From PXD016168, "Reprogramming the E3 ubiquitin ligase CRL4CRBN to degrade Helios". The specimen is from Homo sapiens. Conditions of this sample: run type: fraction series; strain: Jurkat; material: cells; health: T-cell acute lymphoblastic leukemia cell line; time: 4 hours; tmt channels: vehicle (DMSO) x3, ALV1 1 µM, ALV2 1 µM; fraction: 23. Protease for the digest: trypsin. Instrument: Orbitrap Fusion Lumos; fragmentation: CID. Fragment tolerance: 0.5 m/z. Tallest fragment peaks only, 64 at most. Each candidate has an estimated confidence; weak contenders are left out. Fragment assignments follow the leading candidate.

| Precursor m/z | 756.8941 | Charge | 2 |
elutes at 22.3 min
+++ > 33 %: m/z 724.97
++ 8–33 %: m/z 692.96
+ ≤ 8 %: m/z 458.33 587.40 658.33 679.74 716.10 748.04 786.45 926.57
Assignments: b3 = 587.40; b2 = 458.33; b5 = 786.45
Likeliest peptide: (+229.16)-VEEAQGM(+15.99)M(+15.99)K(+229.16)
Reliability: 0.90
Modifications: a TMT 6/10/11-plex tag on the N-terminus, oxidation on M7, oxidation on M8 and a TMT 6/10/11-plex tag on K9
Theoretical neutral mass: 1511.7729 Da
Error: +0.5 ppm
Explained intensity: 3%
Bond coverage: 3 of 8
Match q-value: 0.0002
From protein: Luc7-like protein 3 (LUC7L3, O95232)
Protein positions: 152-160
Order not fixed by the main ion series: V1-E2, A4-Q5, G6-K9